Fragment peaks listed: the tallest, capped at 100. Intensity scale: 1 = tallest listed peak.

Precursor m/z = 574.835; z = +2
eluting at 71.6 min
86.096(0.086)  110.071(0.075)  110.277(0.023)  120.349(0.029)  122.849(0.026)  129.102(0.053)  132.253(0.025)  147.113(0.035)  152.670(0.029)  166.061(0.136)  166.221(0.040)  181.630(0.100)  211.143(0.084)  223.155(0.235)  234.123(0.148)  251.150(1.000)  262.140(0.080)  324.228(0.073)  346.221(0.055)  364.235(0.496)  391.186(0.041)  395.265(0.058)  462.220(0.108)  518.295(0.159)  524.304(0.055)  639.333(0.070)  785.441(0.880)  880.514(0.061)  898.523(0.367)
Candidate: LHLPLLAEDK (confidence 99%)
PTMs: none
Chemical formula: C53H89N13O15
Measured neutral mass: 1147.655 Da
Residues whose order the peaks leave open: P4-L6
Fragment assignments: 86.10 -> imm L/I; 110.07 -> imm H; 129.10 -> y1-H2O; 147.11 -> y1; 211.14 -> internal-LP; 223.16 -> a2; 251.15 -> b2; 262.14 -> y2; 324.23 -> internal-LPL; 346.22 -> b3-H2O; 364.24 -> b3; 391.19 -> y3; 395.27 -> internal-PLLA; 462.22 -> y4; 518.30 -> y9++; 639.33 -> internal-PLLAED; 785.44 -> y7; 880.51 -> y8-H2O; 898.52 -> y8

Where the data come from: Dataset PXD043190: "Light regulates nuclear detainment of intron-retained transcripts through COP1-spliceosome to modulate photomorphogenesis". The specimen is from Arabidopsis thaliana. Sample details: genotype: DCS2 overexpression (YFP tag); treatment: immunoprecipitation bait DCS2 (YFP tag). Digestion protease: trypsin. MS2 spectra: HCD, acquired on Orbitrap Fusion.